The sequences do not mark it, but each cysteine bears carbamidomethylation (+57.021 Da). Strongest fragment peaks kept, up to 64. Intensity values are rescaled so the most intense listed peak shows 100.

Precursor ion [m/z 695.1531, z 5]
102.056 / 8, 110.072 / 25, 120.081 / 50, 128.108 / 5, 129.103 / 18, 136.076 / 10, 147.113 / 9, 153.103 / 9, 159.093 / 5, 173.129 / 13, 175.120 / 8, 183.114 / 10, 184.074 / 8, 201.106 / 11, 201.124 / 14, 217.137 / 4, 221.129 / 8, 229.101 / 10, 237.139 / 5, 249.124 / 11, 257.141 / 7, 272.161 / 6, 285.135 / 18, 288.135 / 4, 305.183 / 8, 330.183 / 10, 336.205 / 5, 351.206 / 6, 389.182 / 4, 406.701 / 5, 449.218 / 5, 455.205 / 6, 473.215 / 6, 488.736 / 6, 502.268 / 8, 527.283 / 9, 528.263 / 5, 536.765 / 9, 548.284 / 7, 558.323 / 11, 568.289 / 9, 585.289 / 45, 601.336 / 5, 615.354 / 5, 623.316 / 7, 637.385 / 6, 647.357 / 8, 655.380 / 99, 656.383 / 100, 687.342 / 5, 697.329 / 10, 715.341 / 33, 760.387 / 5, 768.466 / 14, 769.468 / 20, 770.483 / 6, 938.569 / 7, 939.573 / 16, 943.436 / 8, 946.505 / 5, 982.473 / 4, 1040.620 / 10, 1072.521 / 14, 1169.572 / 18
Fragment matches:
102.056	imm(E)
110.072	imm(H)
120.081	imm(F)
175.120	y1
257.141	a2
285.135	b2
336.205	internal VHV
406.701	b7^2
449.218	internal PDVH
455.205	b4-H2O
473.215	b4
536.765	y9^2
548.284	internal PDVHV
568.289	b5-H2O
585.289	y10^2
623.316	y5
647.357	internal PDVHVV
697.329	b6-H2O
715.341	b6
943.436	b8
1072.521	y9
1169.572	y10
Candidate: HFTSIEPMLADPDVHVVIISTPPNTHFETAR
ID confidence: good
Monoisotopic mass: 3470.7293 Da
Precursor error: -0.0 ppm
Matched intensity: 37%
Source protein: NAD binding Rossmann fold oxidoreductase (NCU08882, Q7S754)
Position in protein: 57-87

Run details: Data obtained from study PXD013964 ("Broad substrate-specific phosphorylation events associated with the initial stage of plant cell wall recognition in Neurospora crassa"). This one is from Neurospora crassa. Sample conditions: strain: FGSC 2489; genotype: wild type; medium: Vogel's salts, pre-grown on 2% sucrose; treatment: D-xylose; dose: 2 mM; time: 2 minute. Protease for the digest: trypsin. Recorded on Q Exactive.